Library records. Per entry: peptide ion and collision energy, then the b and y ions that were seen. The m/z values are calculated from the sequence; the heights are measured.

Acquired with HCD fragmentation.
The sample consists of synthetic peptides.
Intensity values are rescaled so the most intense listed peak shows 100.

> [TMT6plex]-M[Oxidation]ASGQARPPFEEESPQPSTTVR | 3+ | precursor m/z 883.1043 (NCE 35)
175.119	60	y_1
274.187	8	y_2
377.206	16	b_1
443.243	4	y_8 2+
448.243	4	b_2
474.250	20	b_7 2+
476.283	4	y_4
535.275	8	b_3
571.303	4	b_9 2+
660.367	40	y_6
709.358	12	b_11 2+
720.355	8	b_5
773.880	8	b_12 2+
788.426	4	y_7
791.392	4	b_6
838.401	16	b_13 2+
850.910	76	y_15 2+
881.917	20	b_14 2+
885.479	56	y_8
928.961	4	y_16 2+
930.443	20	b_15 2+
964.479	8	y_17 2+
972.511	56	y_9
994.473	32	b_16 2+
1028.508	4	y_18 2+
1057.019	44	y_19 2+
1100.535	40	y_20 2+
1101.553	40	y_10
1136.054	100	y_21 2+
1137.039	20	b_19 2+
1187.563	4	b_20 2+
1230.596	40	y_11
1237.097	8	b_21 2+
1359.639	12	y_12
1506.707	8	y_13
1603.760	8	y_14
1700.813	44	y_15

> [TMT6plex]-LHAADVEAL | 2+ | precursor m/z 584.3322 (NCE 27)
132.102	6	y_1
203.139	11	y_2
311.697	3	b_4 2+
332.182	3	y_3
343.254	9	b_1
369.211	46	b_5 2+
418.745	28	b_6 2+
480.313	4	b_2
483.266	100	b_7 2+
518.785	63	b_8 2+
551.350	3	b_3
622.387	5	b_4
737.414	9	b_5
836.483	7	b_6
965.525	6	b_7
1036.562	1	b_8

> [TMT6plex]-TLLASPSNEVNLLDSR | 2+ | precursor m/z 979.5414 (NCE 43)
175.119	17	y_1
262.151	100	y_2
331.218	50	b_1
377.178	4	y_3
444.302	50	b_2
490.262	2	y_4
557.386	41	b_3
603.346	9	y_5
628.423	27	b_4
715.455	21	b_5
717.389	4	y_6
816.457	5	y_7
899.540	2	b_7
1013.583	2	b_8
1059.543	2	y_9
1142.625	3	b_9
1146.575	2	y_10
1243.628	9	y_11
1401.697	4	y_13
1514.781	2	y_14

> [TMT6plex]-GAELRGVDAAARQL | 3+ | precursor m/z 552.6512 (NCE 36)
132.102	8	y_1
260.160	3	y_2
358.229	8	b_2
378.732	21	b_5 2+
407.243	3	b_6 2+
456.777	3	b_7 2+
487.271	64	b_3
514.290	100	b_8 2+
528.799	21	y_10 2+
549.809	15	b_9 2+
558.336	10	y_5
585.341	97	y_11 2+
600.355	10	b_4
620.846	21	b_11 2+
629.373	54	y_6
698.897	5	b_12 2+
744.400	15	y_7
900.490	10	y_9

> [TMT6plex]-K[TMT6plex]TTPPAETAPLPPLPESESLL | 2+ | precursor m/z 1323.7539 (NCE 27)
587.428	3	b_1
688.476	2	b_2
726.927	2	b_10 2+
774.388	27	y_7
783.469	21	b_11 2+
789.523	11	b_3
831.995	5	b_12 2+
880.522	1	b_13 2+
937.064	11	b_14 2+
984.525	3	y_9
1050.111	3	b_16 2+
1054.666	2	b_6
1081.578	100	y_10
1093.627	1	b_17 2+
1158.149	5	b_18 2+
1183.709	5	b_7
1194.662	1	y_11
1201.665	4	b_19 2+
1258.207	7	b_20 2+
1284.756	5	b_8
1291.714	14	y_12
1355.793	23	b_9
1362.751	2	y_13
1565.930	38	b_11
1873.120	4	b_14

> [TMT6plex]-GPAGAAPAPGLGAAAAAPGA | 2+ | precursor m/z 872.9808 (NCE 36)
147.076	1	y_2
244.129	53	y_3
287.192	2	b_1
315.166	8	y_4
455.282	3	b_3
512.303	4	b_4
583.340	18	b_5
654.377	60	b_6
751.430	5	b_7
822.467	100	b_8
976.541	14	b_10
1089.625	5	b_11
1146.647	3	b_12
1217.684	4	b_13
1288.721	3	b_14
1359.758	4	b_15
1430.795	4	b_16
1501.832	2	b_17

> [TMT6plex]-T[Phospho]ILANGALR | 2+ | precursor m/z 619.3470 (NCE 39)
175.119	100	y_1
288.203	7	y_2
359.240	3	y_3
411.184	29	b_1
416.262	19	y_4
524.268	5	b_2
530.305	21	y_5
601.342	48	y_6
637.352	14	b_3
708.389	8	b_4
714.426	65	y_7
822.432	2	b_5
827.510	50	y_8
879.454	4	b_6
950.491	8	b_7

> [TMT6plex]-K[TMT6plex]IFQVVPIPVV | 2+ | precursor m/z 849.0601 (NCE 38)
217.155	7	y_2
314.207	45	y_3
427.292	1	y_4
537.857	92	b_5 2+
587.392	100	b_6 2+
635.918	7	b_7 2+
692.460	5	b_8 2+
700.512	8	b_2
847.581	8	b_3
975.639	26	b_4
1074.708	30	b_5
1173.776	29	b_6
1270.829	3	b_7
1383.913	5	b_8

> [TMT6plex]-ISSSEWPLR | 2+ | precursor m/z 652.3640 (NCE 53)
175.119	100	y_1
288.203	5	y_2
343.254	45	b_1
385.256	22	y_3
430.286	28	b_2
517.318	31	b_3
571.335	15	y_4
604.350	33	b_4
733.393	23	b_5
961.474	2	y_8

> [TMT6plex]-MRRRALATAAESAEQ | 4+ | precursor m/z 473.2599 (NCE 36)
147.076	100	y_1
276.119	5	y_2
419.591	12	b_9 3+
443.270	34	b_10 3+
486.284	50	b_11 3+
515.294	29	b_12 3+
538.974	12	b_13 3+
581.988	11	b_14 3+
628.882	22	b_9 2+
664.401	31	b_10 2+
728.922	32	b_11 2+
772.438	12	b_12 2+
807.957	12	b_13 2+

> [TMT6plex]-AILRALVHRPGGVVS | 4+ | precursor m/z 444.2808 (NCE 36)
106.050	26	y_1
205.118	5	y_2
301.207	1	b_1
342.242	9	b_4 2+
377.760	2	b_5 2+
414.291	3	b_2
420.614	4	b_9 3+
434.303	3	b_6 2+
471.972	5	b_11 3+
483.837	4	b_7 2+
490.979	100	b_12 3+
491.972	4	y_14 3+
524.002	50	b_13 3+
527.375	2	b_3
552.366	5	b_8 2+
557.024	7	b_14 3+
630.417	1	b_9 2+
707.454	2	b_11 2+
735.965	6	b_12 2+
785.499	4	b_13 2+

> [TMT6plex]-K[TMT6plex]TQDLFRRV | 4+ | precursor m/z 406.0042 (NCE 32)
274.187	2	y_2
294.218	4	b_1 2+
344.742	6	b_2 2+
345.724	66	y_5 2+
408.771	10	b_3 2+
430.288	11	y_3
449.943	4	b_7 3+
466.284	100	b_4 2+
517.791	2	y_8 2+
522.826	4	b_5 2+

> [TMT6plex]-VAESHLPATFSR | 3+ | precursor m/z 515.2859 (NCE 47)
175.119	24	y_1
262.151	6	y_2
329.239	37	b_1
339.682	1	y_6 2+
377.208	5	b_5 2+
400.276	40	b_2
409.219	5	y_3
510.267	13	y_4
529.318	100	b_3
581.304	19	y_5
616.350	84	b_4
678.357	47	y_6
753.409	3	b_5
791.441	3	y_7